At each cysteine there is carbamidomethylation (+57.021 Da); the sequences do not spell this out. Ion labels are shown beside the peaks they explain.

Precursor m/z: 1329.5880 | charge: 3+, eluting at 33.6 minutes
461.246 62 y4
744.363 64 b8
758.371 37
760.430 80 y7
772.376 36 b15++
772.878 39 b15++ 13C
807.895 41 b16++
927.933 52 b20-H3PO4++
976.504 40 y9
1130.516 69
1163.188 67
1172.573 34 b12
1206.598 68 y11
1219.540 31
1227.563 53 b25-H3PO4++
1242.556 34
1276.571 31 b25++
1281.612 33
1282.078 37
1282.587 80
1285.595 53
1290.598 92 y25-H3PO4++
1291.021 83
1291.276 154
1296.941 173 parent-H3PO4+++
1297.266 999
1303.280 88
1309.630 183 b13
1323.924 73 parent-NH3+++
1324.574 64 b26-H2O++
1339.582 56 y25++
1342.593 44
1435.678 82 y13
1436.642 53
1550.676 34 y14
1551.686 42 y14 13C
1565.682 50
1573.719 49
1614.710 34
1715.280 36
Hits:
  TGGIGDSRPPSFHPHAGGGS(ph)QENLDNDTETDSLVSAQR	probable
Modified residues: phosphorylation on S20
Elemental formula: C160H249N52O66P
Theoretical neutral mass: 3985.7464 Da
Mass error: -1.1 ppm
Protein: Segment polarity protein dishevelled homolog DVL-3 (DVL3, Q92997)
Taxon: Homo sapiens
Order taken from the database: T1-R8, P9-F12, P14-H15, G17-L24, N26-D27, T28-E29, T30-D31, S32-V34, S35-R38

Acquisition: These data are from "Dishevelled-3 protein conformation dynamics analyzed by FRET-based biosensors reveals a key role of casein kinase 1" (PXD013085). The origin of the sample is Homo sapiens. Proteolytic enzyme: trypsin. Dissociation method: HCD.